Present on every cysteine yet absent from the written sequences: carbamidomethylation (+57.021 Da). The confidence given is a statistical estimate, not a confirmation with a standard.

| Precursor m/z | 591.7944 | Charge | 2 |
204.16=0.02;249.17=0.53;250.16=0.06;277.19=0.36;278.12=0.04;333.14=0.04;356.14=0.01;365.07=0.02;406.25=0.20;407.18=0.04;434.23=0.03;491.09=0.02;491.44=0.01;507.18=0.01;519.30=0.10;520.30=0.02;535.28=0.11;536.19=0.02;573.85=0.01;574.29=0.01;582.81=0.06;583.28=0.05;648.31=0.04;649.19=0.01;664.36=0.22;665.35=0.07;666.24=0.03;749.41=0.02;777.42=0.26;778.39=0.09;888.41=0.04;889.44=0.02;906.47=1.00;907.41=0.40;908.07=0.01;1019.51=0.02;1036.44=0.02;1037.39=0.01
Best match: YIEIETTGEK, probability 99%
PTMs: none
Calculated monoisotopic mass: 1181.5816 Da
Error: -6.2 ppm
Share of listed intensity explained: 81%
Bond coverage: 7 of 9
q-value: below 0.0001
From protein: ADF-H domain-containing protein (AB1Y20_012498, A0AB34ILJ6)
Protein's organism: Prymnesium parvum
Precursor neutral mass: 1181.574 Da
Ion assignments:
249.17 → a2
277.19 → b2
333.14 → y3
406.25 → b3
407.18 → b3 isotope
434.23 → y4
519.30 → b4
520.30 → b4 isotope
535.28 → y5
536.19 → y5 isotope
582.81 → prec-H2O 2+
648.31 → b5
649.19 → b5 isotope
664.36 → y6
665.35 → y6 isotope
749.41 → b6
777.42 → y7
778.39 → y7 isotope
888.41 → y8-H2O
906.47 → y8
1019.51 → y9

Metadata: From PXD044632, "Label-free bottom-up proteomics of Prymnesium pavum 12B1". This one is from Prymnesium parvum. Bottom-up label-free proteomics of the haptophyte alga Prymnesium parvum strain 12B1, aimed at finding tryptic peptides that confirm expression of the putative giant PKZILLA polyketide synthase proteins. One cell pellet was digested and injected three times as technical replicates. Sample conditions: strain: 12B1; material: lyophilized cell pellet; extract: tryptic peptides (urea/SDS lysate). The proteins underwent trypsin digestion. The fragmentation method was CID, and the measurements were made on Orbitrap Fusion. Low-resolution MS/MS; allow 0.5 m/z on fragment masses.